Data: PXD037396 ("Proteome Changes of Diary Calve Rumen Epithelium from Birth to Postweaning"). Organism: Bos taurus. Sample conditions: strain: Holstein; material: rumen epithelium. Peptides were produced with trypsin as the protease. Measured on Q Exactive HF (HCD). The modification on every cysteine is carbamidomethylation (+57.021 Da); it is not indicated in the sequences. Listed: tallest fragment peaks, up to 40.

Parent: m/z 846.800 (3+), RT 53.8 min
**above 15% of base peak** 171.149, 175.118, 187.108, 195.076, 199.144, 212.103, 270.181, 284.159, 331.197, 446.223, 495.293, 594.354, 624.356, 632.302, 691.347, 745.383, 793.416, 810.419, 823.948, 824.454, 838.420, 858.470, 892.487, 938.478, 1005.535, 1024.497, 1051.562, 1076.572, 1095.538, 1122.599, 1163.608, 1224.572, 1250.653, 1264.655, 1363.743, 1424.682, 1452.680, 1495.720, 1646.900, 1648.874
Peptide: NPSPVVAQVPSVLQALQGEGALAHR
Probability: 0.99
PTMs: none; Elemental formula: C111H184N34O34; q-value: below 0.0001; Organism: Bos taurus; Neutral mass: 2537.378 Da; Residues whose order the peaks leave open: N1-P2, S3-Q8, P10-S11, G18-E19, G20-H24
Interpreted peaks:
y1+	175.118
b2-NH3+	195.076
b2+	212.103
int(VVA)	270.181
int(SPV)	284.159
int(PVVAQ)	495.293
y6+	624.356
b8+	793.416
y8+	810.419
y16++	823.948
y16++ M+1	824.454
b9+	892.487
y9+	938.478
y10+	1051.562
b11+	1076.572
y11+	1122.599
y12+	1250.653
y13+	1363.743
y16+	1646.900